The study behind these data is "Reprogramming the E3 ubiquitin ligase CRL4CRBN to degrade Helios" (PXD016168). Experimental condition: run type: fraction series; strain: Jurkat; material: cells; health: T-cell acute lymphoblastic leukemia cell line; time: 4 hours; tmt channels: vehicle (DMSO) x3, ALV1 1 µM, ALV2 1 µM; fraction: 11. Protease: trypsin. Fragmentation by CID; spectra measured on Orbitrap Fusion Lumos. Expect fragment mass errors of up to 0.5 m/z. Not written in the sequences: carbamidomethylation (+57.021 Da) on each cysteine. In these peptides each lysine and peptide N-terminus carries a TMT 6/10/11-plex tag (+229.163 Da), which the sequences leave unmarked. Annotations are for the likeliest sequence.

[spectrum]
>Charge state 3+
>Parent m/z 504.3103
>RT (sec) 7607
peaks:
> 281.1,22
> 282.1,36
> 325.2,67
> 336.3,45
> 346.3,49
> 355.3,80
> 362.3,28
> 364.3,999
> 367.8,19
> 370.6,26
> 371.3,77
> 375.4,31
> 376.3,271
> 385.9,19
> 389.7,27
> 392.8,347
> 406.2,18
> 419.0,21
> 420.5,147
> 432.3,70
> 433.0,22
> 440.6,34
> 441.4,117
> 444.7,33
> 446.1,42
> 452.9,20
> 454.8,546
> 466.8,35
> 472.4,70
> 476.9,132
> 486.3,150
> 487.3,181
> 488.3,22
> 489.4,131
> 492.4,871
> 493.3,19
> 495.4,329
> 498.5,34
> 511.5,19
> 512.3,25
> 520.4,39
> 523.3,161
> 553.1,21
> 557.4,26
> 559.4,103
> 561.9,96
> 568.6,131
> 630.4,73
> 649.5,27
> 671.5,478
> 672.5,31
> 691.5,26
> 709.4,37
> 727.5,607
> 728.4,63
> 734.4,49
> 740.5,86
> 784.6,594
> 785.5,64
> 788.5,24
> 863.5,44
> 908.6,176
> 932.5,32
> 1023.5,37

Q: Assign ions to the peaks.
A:
y7-H2O++ 355.3
y7++ 364.3
y3 371.3
b5++ 392.8
b6++ 441.4
y4 472.4
b7++ 476.9
b8++ 520.4
b3 557.4
y5 559.4
b9-H2O++ 561.9
y6 630.4
b4 671.5
b4 M+1 672.5
y7-H2O 709.4
y7 727.5
y7 M+1 728.4
b5 784.6
b5 M+1 785.5

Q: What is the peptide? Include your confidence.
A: {"ITLNLPASTPVR": "firm"}

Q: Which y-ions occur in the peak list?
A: y3, y4, y5, y6 and y7.